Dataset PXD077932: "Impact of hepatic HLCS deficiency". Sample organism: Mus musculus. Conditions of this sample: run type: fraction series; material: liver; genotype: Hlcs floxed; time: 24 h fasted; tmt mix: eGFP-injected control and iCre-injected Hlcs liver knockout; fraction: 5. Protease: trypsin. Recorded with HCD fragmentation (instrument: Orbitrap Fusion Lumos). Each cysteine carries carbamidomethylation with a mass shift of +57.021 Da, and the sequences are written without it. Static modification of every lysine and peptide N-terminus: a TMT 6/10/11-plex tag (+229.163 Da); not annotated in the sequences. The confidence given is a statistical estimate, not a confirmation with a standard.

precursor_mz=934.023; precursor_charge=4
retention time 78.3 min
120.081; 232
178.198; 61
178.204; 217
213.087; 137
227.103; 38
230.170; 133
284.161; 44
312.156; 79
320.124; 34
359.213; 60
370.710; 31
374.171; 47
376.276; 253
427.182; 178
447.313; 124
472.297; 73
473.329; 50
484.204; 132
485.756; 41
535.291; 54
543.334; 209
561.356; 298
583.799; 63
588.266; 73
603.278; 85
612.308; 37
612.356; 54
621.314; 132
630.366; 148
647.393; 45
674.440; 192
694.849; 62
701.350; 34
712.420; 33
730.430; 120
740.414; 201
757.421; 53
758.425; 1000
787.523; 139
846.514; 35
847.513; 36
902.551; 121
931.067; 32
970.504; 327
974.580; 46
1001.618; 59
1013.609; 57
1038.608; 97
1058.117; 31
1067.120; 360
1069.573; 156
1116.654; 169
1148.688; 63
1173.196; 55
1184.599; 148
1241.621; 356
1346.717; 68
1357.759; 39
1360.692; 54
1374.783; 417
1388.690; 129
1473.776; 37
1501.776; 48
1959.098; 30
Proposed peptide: no peptide assigned
Observed mass: 3732.063 Da